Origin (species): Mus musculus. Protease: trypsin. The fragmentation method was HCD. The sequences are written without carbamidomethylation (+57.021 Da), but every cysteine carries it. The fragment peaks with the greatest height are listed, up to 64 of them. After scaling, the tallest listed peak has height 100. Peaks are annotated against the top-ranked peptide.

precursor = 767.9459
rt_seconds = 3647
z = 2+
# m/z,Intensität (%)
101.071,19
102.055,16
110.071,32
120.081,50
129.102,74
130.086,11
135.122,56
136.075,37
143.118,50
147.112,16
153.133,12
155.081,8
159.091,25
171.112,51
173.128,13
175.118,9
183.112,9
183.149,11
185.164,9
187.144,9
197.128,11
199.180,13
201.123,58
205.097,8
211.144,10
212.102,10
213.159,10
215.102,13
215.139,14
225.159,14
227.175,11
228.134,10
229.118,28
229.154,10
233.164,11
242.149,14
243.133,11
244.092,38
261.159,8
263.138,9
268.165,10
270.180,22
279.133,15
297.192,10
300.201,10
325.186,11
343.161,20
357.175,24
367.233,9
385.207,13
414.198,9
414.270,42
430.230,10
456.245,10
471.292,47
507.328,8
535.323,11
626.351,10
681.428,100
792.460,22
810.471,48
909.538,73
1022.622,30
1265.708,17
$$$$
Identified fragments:
681.428  y7
129.102  y1-H2O
909.538  y9
171.112  b2
143.118  a2
810.471  y8
471.292  y5
414.270  y4
1022.622  y10
357.175  internal DQL
792.460  y8-H2O
270.180  b3
343.161  internal VDQ
101.071  imm Q
1265.708  y12
102.055  imm E
147.112  y1
385.207  b4
130.086  y1-NH3
535.323  internal PLGPGI
325.186  internal LGPG
212.102  internal GPG
456.245  internal LVDQ
268.165  internal PLG
626.351  b6
Candidates, best first:
1) GLVDQLVEPLGPGIK, probability 99%
PTMs: none
Chemical formula: C70H119N17O21
Theoretical neutral mass: 1533.8766 Da
Precursor mass error: +0.4 ppm
Bonds covered: 10 of 14
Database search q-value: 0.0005
Source protein: Trifunctional enzyme subunit alpha, mitochondrial (Hadha, Q8BMS1)
Species: Mus musculus
Termini: one end was not made by the enzyme
Residues whose order the peaks leave open: G1-L2, P9-L10, P12-I14